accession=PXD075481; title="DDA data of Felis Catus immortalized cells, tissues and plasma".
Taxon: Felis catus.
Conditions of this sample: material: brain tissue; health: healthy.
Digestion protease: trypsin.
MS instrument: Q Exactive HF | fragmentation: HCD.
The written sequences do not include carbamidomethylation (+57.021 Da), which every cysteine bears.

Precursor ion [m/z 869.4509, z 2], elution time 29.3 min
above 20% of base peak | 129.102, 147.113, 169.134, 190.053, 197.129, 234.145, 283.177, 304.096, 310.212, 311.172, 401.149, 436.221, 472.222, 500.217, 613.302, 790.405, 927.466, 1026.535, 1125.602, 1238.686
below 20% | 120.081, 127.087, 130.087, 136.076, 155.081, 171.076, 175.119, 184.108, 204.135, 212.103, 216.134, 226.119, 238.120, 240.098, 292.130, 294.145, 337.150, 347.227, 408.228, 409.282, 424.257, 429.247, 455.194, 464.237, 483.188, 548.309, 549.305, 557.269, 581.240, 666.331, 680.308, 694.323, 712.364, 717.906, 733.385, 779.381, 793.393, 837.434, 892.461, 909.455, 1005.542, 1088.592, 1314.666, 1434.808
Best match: [+42.0106]-M[+15.9949]NPVLVVHGGGASNISK
Probability: 99%
Formula: C74H124N22O24S
Precursor error: -0.4 ppm
Explained intensity: 77%
Protein match: Isoaspartyl peptidase/L-asparaginase (ASRGL1, A0ABI8ARW8)
Residues: 176-192
Neutral mass: 1736.887 Da
Residues whose order the peaks leave open: G10-A12, S13-N14
Peak identities: y1-H2O (129.102), y1-NH3 (130.087), y1 (147.113), internal PV-CO (169.134), internal NP-CO (184.108), b1 (190.053), internal PV (197.129), internal NP (212.103), y2-H2O (216.134), y2 (234.145), b2-CH4SO (240.098), b2 (304.096), internal PVL (310.212), internal NPV (311.172), b3-CH4SO (337.150), y3 (347.227), b3 (401.149), internal PVLV (409.282), internal NPVL (424.257), b4-CH4SO (436.221), y10(2+) (464.237), a4 (472.222), b4-NH3 (483.188), b4 (500.217), y5 (548.309), b5-CH4SO (549.305), b5 (613.302), b6 (712.364), y15(2+) (717.906), y8 (733.385), y9 (790.405), y10-H2O (909.455), y10 (927.466), y11 (1026.535), y12 (1125.602), y13 (1238.686), y15 (1434.808)